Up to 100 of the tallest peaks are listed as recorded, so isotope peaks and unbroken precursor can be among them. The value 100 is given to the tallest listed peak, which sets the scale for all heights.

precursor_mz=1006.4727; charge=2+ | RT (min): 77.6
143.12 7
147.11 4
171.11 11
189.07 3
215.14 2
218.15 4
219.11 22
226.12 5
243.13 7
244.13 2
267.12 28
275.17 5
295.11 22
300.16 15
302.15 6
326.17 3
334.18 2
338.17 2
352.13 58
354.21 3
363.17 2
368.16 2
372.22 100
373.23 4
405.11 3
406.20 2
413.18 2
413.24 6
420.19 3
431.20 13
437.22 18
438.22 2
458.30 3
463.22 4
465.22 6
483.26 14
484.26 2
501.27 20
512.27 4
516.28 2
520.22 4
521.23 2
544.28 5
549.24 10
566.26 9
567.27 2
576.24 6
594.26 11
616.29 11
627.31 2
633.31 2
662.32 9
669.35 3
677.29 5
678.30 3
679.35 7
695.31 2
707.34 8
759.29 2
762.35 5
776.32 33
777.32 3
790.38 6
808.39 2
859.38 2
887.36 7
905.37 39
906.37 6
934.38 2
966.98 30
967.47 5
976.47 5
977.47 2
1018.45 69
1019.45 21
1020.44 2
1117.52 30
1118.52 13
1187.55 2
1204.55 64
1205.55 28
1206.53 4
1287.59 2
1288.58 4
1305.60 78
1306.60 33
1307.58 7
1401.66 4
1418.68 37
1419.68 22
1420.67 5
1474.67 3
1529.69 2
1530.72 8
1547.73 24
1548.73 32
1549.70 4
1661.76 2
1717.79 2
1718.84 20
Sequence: YMGLELTSVLEC(+57.02)DEPGAK
ID confidence: almost certain, 99%
Alternatives: n/a
Modified residues: carbamidomethylation on C12 | Chemical formula: C86H138N20O31S2 | Error: +1.5 ppm | Share of listed intensity explained: 82% | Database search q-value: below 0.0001 | Organism: Sordaria macrospora | Neutral mass: 2010.931 Da | Order not fixed by the main ion series: Y1-M2
Annotated peaks: 143.12 is internal GL-CO, 147.11 is y1+, 171.11 is internal GL, 189.07 is internal MG, 215.14 is internal LT, 218.15 is y2+, 226.12 is internal PGA, 243.13 is internal LE, 267.12 is a2+, 275.17 is y3+, 295.11 is b2+, 300.16 is internal GLE, 302.15 is internal MGL, 352.13 is b3+, 354.21 is y4-H2O+, 372.22 is y4+, 373.23 is y4+ isotope, 405.11 is internal EC(+57.02)D, 413.24 is internal GLEL, 431.20 is internal MGLE, 437.22 is a4+, 438.22 is a4+ isotope, 465.22 is b4+, 483.26 is y5-H2O+, 484.26 is y5-H2O+ isotope, 501.27 is y5+, 566.26 is a5+, 567.27 is a5+ isotope, 594.26 is b5+, 616.29 is y6+, 679.35 is a6+, 707.34 is b6+, 759.29 is y7-NH3+, 776.32 is y7+, 777.32 is y7+ isotope, 790.38 is b7-H2O+, 808.39 is b7+, 887.36 is y8-H2O+, 905.37 is y8+, 906.37 is y8+ isotope, 1018.45 is y9+, 1019.45 is y9+ isotope, 1117.52 is y10+, 1118.52 is y10+ isotope, 1204.55 is y11+, 1205.55 is y11+ isotope, 1287.59 is y12-H2O+, 1288.58 is y12-NH3+, 1305.60 is y12+, 1306.60 is y12+ isotope, 1401.66 is y13-NH3+, 1418.68 is y13+, 1419.68 is y13+ isotope, 1547.73 is y14+, 1548.73 is y14+ isotope

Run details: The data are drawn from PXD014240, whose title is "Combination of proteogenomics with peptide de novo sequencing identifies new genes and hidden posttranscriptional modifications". Organism(s): Sordaria macrospora. Sample conditions: strain: R19027 (wild type); genotype: wild type; genome: PRJNA391581; material: mycelium; time: 7 days; medium: BMM liquid medium; method: trypsin digestion, pH 8. The enzyme used for digestion was trypsin.